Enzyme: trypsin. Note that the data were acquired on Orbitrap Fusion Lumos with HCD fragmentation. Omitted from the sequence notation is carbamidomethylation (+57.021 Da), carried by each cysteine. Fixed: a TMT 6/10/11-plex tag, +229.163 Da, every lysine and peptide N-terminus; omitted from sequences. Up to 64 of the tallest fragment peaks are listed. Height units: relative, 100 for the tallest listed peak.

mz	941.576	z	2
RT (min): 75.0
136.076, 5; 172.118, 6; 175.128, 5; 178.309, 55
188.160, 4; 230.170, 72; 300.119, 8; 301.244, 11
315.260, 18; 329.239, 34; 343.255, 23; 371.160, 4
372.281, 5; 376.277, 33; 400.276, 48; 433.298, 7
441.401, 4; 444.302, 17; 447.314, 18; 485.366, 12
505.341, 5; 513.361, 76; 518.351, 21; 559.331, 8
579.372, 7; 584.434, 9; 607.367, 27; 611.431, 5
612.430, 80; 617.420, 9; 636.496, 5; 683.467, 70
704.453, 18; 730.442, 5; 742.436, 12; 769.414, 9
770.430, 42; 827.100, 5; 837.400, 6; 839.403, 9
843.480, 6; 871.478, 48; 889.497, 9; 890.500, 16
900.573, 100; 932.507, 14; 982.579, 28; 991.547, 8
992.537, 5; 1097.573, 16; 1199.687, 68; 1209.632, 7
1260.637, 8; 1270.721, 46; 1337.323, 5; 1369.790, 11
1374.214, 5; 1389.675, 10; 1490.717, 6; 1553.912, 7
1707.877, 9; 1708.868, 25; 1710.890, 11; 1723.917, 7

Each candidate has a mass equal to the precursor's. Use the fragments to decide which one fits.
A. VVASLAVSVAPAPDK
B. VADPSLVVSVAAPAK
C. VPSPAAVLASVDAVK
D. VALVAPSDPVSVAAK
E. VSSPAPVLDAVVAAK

It's D: VALVAPSDPVSVAAK.

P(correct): 99%
What each peak is:
m/z 376.277: y1 +K
m/z 447.314: y2 +A
m/z 518.351: y3 +A
m/z 617.420: y4 +V
m/z 704.453: y5 +S
m/z 900.573: y7 +PV
m/z 1199.687: y10 +PSD
m/z 1270.721: y11 +A
m/z 1369.790: y12 +V
m/z 1553.912: y14 +AL
m/z 329.239: b1 +V
m/z 400.276: b2 +A
m/z 513.361: b3 +L
m/z 612.430: b4 +V
m/z 683.467: b5 +A
m/z 982.579: b8 +PSD
m/z 301.244: a1
m/z 372.281: a2
m/z 485.366: a3
m/z 584.434: a4
m/z 300.119: int PSD
m/z 371.160: int APSD
m/z 230.170: whole tag